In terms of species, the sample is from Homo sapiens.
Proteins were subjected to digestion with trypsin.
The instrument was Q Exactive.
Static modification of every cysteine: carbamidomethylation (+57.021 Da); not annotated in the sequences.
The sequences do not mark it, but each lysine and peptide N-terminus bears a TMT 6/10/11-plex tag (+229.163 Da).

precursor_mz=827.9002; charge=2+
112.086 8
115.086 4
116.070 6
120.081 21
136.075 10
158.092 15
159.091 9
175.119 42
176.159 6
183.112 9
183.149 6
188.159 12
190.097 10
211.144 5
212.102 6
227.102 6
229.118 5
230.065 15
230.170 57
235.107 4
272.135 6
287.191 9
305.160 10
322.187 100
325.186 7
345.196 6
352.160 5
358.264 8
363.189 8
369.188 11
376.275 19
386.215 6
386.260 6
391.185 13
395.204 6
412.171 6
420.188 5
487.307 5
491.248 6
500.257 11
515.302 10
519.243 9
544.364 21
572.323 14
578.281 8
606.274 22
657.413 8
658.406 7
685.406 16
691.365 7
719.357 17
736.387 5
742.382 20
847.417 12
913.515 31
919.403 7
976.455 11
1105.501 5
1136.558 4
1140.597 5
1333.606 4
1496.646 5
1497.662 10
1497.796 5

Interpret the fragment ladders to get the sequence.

The precursor ion (m/z 827.9002, charge 2+) has a neutral mass of 1653.786 Da.

Start at 19.018 (water plus a proton) and follow the y series from the C-terminus:
y1 175.119: +156.101 = R
y2 322.187: +147.068 = F
y(n) 1136.558: +814.371 = an open gap
Last y -> MH+ (whole peptide): 518.24 = possibly C(+57.02) + E, after taking off the terminal +229.16 (order not shown)

b ladder (N-terminus first), start = proton (1.007):
b2 519.243: +518.236 = possibly C(+57.02) + E, after taking off the terminal +229.16 (order not shown)
b3 606.274: +87.031 = S
b4 719.357: +113.083 = L/I
b5 847.417: +128.060 = Q
b6 976.455: +129.038 = E
b7 1105.501: +129.046 = E
b9 1333.606: +228.105 = possibly D + L/I, or E + V, or M + P, or N + N (order not shown)
Taking water and the last b ion from MH+ leaves 303.18 = possibly F + R (order not shown)

Together the steps give <gap 518.236>SLQEE<gap 228.105>FR, with each open stretch written as its mass. I and L are not distinguished.

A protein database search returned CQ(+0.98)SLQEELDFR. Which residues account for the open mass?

(+229.16)-C(+57.02)Q(+0.98) weighs 518.236, for the gap of 518.236.
LD weighs 228.111, for the gap of 228.105.
Peptide mass: 1653.787 Da (calculated).

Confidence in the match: secure
Ions assigned:
ion	m/z
y2	322.187
tag ion	230.170
y1	175.119
b3	606.274
Imm-F	120.081
b4	719.357
y1-NH3	158.092
b5	847.417
b6	976.455
y2-NH3	305.160
b2	519.243
a3	578.281
Imm-R-NH3	112.086
a4	691.365
a2	491.248
y3-NH3	420.188
b7	1105.501
b9	1333.606
y9	1136.558